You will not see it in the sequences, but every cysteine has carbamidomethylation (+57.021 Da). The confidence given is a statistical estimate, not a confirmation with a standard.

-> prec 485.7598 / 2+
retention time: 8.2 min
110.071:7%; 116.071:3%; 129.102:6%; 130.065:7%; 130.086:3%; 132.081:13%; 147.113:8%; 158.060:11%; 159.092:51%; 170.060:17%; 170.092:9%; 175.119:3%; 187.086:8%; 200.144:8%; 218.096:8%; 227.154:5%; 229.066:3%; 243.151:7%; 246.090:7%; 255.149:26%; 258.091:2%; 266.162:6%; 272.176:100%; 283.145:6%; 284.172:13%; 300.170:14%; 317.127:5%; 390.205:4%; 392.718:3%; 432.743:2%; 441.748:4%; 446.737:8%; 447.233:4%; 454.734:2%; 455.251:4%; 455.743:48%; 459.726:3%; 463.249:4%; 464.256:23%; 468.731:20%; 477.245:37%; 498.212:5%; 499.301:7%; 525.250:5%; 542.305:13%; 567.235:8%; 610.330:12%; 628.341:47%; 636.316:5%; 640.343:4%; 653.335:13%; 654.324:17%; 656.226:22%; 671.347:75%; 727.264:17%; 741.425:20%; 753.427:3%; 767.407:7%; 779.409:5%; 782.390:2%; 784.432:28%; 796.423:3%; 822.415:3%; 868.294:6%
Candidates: {"WIESK[Carbamyl]HK": "90%"}
Elemental formula: C44H67N13O12 | Theoretical neutral mass: 969.5032 Da | Matched intensity: 47% | Cleavages seen: 5 of 6 | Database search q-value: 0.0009 | Protein match: Calreticulin (CALR, P27797) | Residues: 37-43 | Organism: Homo sapiens
Assigned peaks:
  110.071 imm(H)
  129.102 y1-18
  130.086 y1-17
  147.113 y1
  159.092 imm(W)
  266.162 y2-18
  272.176 a2
  284.172 y2
  300.170 b2
  392.718 y6^2
  477.245 precursor-17^2
  542.305 y4
  653.335 y5-18
  654.324 y5-17
  671.347 y5
  767.407 y6-17
  784.432 y6

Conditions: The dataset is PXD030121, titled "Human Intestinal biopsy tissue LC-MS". The sample under study is from Homo sapiens. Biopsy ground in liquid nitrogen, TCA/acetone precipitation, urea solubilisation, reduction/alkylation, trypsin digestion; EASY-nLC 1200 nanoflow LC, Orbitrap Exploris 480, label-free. Protease for the digest: trypsin. Data were collected with HCD fragmentation on Orbitrap Exploris 480.